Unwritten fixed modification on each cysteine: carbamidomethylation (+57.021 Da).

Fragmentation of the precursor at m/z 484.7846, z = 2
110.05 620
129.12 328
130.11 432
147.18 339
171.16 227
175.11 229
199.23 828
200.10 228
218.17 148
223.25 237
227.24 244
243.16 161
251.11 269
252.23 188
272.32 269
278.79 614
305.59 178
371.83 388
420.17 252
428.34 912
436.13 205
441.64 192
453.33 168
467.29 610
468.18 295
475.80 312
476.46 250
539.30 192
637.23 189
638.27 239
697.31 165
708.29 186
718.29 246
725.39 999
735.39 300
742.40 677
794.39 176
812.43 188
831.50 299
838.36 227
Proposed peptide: ENLALRPR
Confidence: leaning, 70%
Other contenders: ILERQGPR (doubtful, 5%)
Fragment matches (best match): 175.11 = y1 +R | 272.32 = y2 +P | 725.39 = y6 | 697.31 = b6 | 794.39 = b7 +P | 227.24 = b2-NH3 | 428.34 = y3 or b4 | 475.80 = p-H2O(2+)

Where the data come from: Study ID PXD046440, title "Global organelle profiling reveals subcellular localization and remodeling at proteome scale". Organisms in this study: Homo sapiens and Human coronavirus OC43. Recorded for this sample: strain: HEK293; material: cells. Peptides were generated by digestion with trypsin. Recorded with HCD fragmentation (instrument: Orbitrap Fusion Lumos). MS2 resolution: low (0.5 m/z tolerance).